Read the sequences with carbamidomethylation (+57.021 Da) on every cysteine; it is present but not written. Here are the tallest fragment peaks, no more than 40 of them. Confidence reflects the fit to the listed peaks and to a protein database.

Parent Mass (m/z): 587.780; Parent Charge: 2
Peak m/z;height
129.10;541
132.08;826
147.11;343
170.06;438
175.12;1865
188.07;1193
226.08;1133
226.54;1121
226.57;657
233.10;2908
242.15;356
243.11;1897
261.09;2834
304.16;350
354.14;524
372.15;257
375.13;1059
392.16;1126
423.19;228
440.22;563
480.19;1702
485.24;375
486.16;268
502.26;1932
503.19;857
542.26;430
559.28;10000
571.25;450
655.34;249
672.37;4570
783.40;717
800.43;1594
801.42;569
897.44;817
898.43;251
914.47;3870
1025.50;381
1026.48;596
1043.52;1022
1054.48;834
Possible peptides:
  MENQLGPTER (99%)
Mods: none | Chemical formula: C47H79N15O18S | Theoretical neutral mass: 1173.5448 Da | Backbone bonds with an ion: 8 of 9 | Protein match: Manganese transport regulator (Ferpe_0372, H9UAG9) | Protein's organism: Fervidobacterium pennivorans | Measured neutral mass: 1173.545 Da | Residues whose order the peaks leave open: P7-T8
Ion assignments:
- y1, 175.12
- a2, 233.10
- internal-QL, 242.15
- internal-NQ, 243.11
- b2, 261.09
- y2, 304.16
- internal-ENQ-18, 354.14
- internal-ENQ, 372.15
- b3, 375.13
- y4-17, 485.24
- y4, 502.26
- b4, 503.19
- y5-17, 542.26
- y5, 559.28
- y6-17, 655.34
- y6, 672.37
- y7-17, 783.40
- y7, 800.43
- y8-17, 897.44
- y8, 914.47
- y9-18, 1025.50
- y9-17, 1026.48
- y9, 1043.52

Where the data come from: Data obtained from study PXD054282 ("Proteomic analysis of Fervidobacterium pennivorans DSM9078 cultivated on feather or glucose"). Origin (species): Fervidobacterium pennivorans DSM 9078. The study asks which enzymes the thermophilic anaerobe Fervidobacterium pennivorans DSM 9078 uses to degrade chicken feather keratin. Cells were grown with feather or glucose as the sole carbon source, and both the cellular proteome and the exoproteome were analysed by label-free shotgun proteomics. Sample details: strain: DSM 9078; genome: CP003260. The protease used was trypsin. The data come from Orbitrap Exploris 480.